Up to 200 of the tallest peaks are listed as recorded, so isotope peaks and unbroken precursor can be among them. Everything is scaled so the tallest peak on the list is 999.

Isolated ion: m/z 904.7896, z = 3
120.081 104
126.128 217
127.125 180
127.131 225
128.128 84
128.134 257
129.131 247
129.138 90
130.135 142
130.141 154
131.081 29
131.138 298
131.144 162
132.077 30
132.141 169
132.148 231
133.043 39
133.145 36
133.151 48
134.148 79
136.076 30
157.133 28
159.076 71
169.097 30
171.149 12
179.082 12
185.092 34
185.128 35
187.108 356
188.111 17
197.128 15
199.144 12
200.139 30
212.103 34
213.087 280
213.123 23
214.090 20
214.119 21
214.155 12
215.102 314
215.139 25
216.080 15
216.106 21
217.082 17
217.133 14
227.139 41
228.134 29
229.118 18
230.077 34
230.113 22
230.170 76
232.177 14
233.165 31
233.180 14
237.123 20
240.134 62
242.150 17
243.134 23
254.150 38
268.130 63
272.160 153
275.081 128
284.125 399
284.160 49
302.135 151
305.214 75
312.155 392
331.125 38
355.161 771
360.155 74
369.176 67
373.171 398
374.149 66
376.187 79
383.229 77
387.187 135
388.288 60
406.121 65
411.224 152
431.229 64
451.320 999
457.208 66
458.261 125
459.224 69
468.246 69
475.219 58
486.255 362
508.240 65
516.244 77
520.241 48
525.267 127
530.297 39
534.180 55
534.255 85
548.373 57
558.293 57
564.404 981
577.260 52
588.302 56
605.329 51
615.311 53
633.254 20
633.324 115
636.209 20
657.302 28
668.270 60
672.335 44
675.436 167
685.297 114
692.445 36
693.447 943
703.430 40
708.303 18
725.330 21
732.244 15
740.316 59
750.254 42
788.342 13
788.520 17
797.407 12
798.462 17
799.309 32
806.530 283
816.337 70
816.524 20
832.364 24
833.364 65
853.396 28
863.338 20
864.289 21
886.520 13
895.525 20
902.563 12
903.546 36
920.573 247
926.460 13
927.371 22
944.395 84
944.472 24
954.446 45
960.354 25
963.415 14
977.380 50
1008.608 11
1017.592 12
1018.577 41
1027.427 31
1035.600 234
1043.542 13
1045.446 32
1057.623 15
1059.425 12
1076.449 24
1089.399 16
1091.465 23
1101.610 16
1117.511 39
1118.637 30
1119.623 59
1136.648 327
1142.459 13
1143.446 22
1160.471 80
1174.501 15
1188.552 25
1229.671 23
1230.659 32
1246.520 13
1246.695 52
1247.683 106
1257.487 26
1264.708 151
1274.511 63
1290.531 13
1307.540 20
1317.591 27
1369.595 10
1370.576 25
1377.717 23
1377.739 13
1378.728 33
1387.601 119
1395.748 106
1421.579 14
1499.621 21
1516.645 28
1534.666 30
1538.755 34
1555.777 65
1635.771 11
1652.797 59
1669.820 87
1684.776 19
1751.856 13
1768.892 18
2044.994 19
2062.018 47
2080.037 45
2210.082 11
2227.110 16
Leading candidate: DVSALFPDVVNC(cam)MQTDNLELK(tmtpro)
Reliability: almost certain
Close rivals: none
Formula: C111[13C]7H191N27[15N]2O39S2; Monoisotopic mass: 2711.3471 Da; Precursor mass error: -0.0 ppm; Cleavages seen: 17 of 20; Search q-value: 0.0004; Species: Rattus norvegicus; Residues whose order the peaks leave open: D1-V2, P7-V9
Assigned peaks:
* 451.32 = y1
* 564.40 = y2
* 693.45 = y3
* 806.53 = y4
* 920.57 = y5
* 1035.60 = y6
* 1136.65 = y7
* 1264.71 = y8
* 1395.75 = y9
* 1555.78 = y10
* 1669.82 = y11
* 1768.89 = y12
* 2080.04 = y15
* 2227.11 = y16
* 215.10 = b2
* 302.14 = b3
* 373.17 = b4
* 486.26 = b5
* 633.32 = b6
* 944.47 = b9
* 1043.54 = b10
* 675.44 = y3-H2O
* 788.52 = y4-H2O
* 902.56 = y5-H2O
* 1017.59 = y6-H2O
* 1018.58 = y6-NH3
* 1118.64 = y7-H2O
* 1119.62 = y7-NH3
* 1246.70 = y8-H2O
* 1247.68 = y8-NH3
* 1377.74 = y9-H2O
* 1378.73 = y9-NH3
* 1538.76 = y10-NH3
* 1652.80 = y11-NH3
* 1751.86 = y12-NH3
* 2062.02 = y15-H2O
* 2210.08 = y16-NH3
* 284.13 = b3-H2O
* 355.16 = b4-H2O
* 468.25 = b5-H2O
* 615.31 = b6-H2O
* 926.46 = b9-H2O
* 187.11 = a2
* 458.26 = a5
* 605.33 = a6
* 131.08 = int(SA-CO)
* 157.13 = int(AL-CO)
* 159.08 = int(SA)
* 171.15 = int(VV-CO)
* 185.09 = int(PD-CO)
* 185.13 = int(AL)
* 199.14 = int(VV)
* 200.14 = int(NL-CO)
* 212.10 = int(QT-H2O)
* 213.09 = int(PD)
* 214.12 = int(VN)
* 215.14 = int(LE-CO)
* 217.08 = int(TD)
* 228.13 = int(NL)
* 230.08 = int(DN)
* 230.11 = int(QT)
* 243.13 = int(LE)
* 254.15 = int(SAL-H2O)
* 272.16 = int(SAL)
* 275.08 = int(NC(cam))
* 312.16 = int(PDV)
* 331.13 = int(TDN)
* 360.16 = int(FPD)
* 374.15 = int(VNC(cam))
* 406.12 = int(NC(cam)M)
* 411.22 = int(PDVV)
* 459.22 = int(FPDV)
* 525.27 = int(PDVVN)
* 534.18 = int(NC(cam)MQ)
* 685.30 = int(PDVVNC(cam))
* 120.08 = Imm-F
* 133.04 = Imm-C(cam)
* 305.21 = whole tag
* 126.13 = reporter
* 127.13 = reporter
* 127.13 = reporter
* 128.13 = reporter
* 128.13 = reporter
* 129.13 = reporter
* 129.14 = reporter
* 130.14 = reporter
* 130.14 = reporter
* 131.14 = reporter
* 131.14 = reporter
* 132.14 = reporter
* 132.15 = reporter
* 133.15 = reporter
* 133.15 = reporter
* 134.15 = reporter
* 188.11 = a2+i
* 214.09 = int(PD)+i
* 216.11 = b2+i

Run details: The sample was taken from Rattus norvegicus. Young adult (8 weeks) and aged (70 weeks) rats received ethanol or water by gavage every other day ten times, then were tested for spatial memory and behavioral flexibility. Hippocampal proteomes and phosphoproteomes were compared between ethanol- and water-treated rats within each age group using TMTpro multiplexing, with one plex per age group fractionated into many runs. Recorded for this sample: material: hippocampus; time: young adult (8 weeks old at start); tmt mix: ethanol gavage and water gavage rats; fraction: 21. The sample was digested using trypsin. Analysis was carried out on Q Exactive HF.